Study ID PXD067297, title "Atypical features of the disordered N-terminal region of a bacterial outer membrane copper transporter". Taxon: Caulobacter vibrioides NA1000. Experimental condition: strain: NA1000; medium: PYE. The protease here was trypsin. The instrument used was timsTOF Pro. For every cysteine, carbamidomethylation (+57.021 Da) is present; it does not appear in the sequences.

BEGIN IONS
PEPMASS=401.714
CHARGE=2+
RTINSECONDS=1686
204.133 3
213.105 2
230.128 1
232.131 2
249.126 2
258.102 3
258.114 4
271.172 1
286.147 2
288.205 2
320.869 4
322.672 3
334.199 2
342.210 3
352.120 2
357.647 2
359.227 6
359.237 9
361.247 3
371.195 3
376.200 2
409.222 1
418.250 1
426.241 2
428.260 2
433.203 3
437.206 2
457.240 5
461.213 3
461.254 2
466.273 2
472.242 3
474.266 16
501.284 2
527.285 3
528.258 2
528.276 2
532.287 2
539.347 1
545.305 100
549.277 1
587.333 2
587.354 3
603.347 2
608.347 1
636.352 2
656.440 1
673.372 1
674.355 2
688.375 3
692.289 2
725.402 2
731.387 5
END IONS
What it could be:
- AWADALR (confident, 99%)
Modified residues: none; Elemental formula: C36H55N11O10; Intensity explained: 62%; Taxon: Caulobacter vibrioides; Precursor neutral mass: 801.413 Da
Explained peaks: 230.128 [a2], 271.172 [y2-NH3], 288.205 [y2], 342.210 [y3-NH3], 359.237 [y3], 371.195 [int ADAL], 457.240 [y4-NH3], 474.266 [y4], 527.285 [y5-H2O], 528.276 [y5-NH3], 545.305 [y5], 731.387 [y6]